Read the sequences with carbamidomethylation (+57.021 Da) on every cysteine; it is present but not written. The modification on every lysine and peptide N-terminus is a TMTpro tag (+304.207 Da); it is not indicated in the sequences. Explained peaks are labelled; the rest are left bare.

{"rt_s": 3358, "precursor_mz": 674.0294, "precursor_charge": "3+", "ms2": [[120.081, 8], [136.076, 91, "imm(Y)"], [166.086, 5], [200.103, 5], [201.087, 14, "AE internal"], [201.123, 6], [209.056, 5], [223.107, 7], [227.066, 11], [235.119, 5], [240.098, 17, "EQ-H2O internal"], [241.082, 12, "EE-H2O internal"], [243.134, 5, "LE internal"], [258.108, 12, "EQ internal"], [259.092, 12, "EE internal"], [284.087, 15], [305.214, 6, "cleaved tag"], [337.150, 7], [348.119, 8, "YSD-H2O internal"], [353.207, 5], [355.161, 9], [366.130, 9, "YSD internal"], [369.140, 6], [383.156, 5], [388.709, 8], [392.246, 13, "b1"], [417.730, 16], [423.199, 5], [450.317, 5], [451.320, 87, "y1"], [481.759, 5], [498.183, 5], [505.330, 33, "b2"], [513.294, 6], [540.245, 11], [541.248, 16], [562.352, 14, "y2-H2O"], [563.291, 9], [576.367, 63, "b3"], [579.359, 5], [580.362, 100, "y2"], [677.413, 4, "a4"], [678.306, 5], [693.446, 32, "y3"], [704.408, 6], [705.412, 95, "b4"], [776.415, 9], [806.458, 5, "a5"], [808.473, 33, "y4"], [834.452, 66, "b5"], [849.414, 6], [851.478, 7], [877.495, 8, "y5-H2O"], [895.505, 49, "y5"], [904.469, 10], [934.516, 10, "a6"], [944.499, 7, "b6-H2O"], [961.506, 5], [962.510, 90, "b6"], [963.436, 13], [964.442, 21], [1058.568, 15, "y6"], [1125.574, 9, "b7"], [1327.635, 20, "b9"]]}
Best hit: SIAEEQYSDLEK
Estimated confidence: 0.99
Elemental formula: C76[13C]14H144N16[15N]4O31 | Calculated monoisotopic mass: 2019.0657 Da | Intensity explained: 78% | Bond coverage: 11 of 11 | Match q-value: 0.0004 | Organism: Mus musculus | Measured neutral mass: 2019.066 Da | Order taken from the database: none

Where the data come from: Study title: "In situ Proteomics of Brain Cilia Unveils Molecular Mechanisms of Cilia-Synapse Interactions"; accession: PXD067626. Sampled organism(s): Mus musculus. Recorded for this sample: extract: streptavidin-enriched biotinylated proteins; fraction: fraction 2. Digested with trypsin. Precursor fragmentation: HCD.